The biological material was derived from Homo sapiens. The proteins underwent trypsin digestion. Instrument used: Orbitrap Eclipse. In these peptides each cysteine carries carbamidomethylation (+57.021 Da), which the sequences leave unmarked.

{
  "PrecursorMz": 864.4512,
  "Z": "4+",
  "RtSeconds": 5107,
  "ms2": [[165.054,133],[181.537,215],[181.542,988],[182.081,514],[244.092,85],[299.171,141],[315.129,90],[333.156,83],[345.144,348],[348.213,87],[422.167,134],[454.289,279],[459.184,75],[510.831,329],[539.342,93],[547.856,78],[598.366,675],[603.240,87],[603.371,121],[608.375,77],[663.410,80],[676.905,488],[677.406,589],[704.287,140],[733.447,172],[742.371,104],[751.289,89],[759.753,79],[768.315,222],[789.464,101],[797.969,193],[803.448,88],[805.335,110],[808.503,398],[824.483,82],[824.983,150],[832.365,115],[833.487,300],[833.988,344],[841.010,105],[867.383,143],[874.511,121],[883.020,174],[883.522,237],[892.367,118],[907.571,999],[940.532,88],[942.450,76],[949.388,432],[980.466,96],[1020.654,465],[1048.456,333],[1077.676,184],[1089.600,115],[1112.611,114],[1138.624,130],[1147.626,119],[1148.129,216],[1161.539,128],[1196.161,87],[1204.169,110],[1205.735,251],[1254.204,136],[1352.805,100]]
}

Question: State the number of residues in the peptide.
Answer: 32 residues in total.

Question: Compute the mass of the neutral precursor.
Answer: 3453.776 Da, calculated as (m/z − 1.00728) × 4.

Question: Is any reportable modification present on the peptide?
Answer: Modifications to report: none.

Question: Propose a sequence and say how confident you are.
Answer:
1. RIQSIPLVIGQFLEAVDQNTAIVGSTTGSNYY, probability 99%

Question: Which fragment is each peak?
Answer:
mz,ion
182.081,y1
244.092,internal DQ
299.171,internal IGQ
333.156,internal GQF
345.144,y2
348.213,b6 2+
422.167,internal GSNY
454.289,b8 2+
459.184,y3
510.831,b9 2+
539.342,b10 2+
598.366,b5
603.240,y5
603.371,b11 2+
608.375,internal PLVIGQ
676.905,b12 2+
677.406,b6-H2O
704.287,y6
733.447,b13 2+
797.969,b14 2+
805.335,y7
808.503,b7
824.483,b15-H2O 2+
824.983,b15-H2O 2+ M+1
833.487,b15 2+
833.988,b15 2+ M+1
874.511,b16-NH3 2+
883.020,b16 2+
883.522,b16 2+ M+1
892.367,y8
907.571,b8
940.532,b17 2+
949.388,y9
1020.654,b9
1048.456,y10
1077.676,b10
1138.624,b21-H2O 2+
1147.626,b21 2+
1148.129,b21 2+ M+1
1161.539,y11
1204.169,b22 2+
1205.735,b11
1352.805,b12

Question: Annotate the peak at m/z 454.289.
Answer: m/z 454.289 is assigned as b8 2+, that is, the first 8 residues (RIQSIPLV), charge 2+.

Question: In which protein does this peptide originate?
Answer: 26S proteasome regulatory subunit 6B (PSMC4, P43686), residues 81 to 112.

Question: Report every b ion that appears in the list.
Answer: b5, b6, b7, b8, b9, b10, b11, b12, b13, b14, b15, b16, b17, b21 and b22.

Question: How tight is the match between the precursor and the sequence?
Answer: theoretical_mz=864.4518; error=-0.7 ppm.